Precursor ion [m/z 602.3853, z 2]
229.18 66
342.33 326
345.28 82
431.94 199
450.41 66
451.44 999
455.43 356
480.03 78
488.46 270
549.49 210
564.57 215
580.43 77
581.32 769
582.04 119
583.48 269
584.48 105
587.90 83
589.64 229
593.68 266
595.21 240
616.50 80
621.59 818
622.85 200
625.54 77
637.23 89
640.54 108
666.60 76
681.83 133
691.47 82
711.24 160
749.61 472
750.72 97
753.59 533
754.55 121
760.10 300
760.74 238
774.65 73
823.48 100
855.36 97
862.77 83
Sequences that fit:
#1 DILLQGLK(+304.21) [0.99]
PTMs: a TMTpro tag on K8 | Molecular formula: C49[13C]7H99N11[15N]2O15 | Matched intensity: 59% | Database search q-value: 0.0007 | From protein: Serine/threonine-protein kinase VRK1 (VRK1, Q99986) | Location: 322-329 | Neutral mass: 1202.756 Da | Order taken from the database: D1-I2
Explained peaks: 229.18 -> b2, 342.33 -> b3, 431.94 -> y5++, 451.44 -> y1, 455.43 -> b4, 488.46 -> y6++, 564.57 -> y2, 583.48 -> b5, 584.48 -> b5 isotope, 593.68 -> precursor-H2O++, 621.59 -> y3, 640.54 -> b6, 749.61 -> y4, 750.72 -> y4 isotope, 753.59 -> b7, 754.55 -> b7 isotope, 862.77 -> y5

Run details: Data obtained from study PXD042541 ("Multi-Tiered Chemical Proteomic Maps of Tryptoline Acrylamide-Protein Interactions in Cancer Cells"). The sample derives from Homo sapiens. The sample: strain: Ramos; material: cells. Peptides were produced with trypsin as the protease. Fragment ions were generated by CID. Fragment m/z values are accurate only to about 0.5.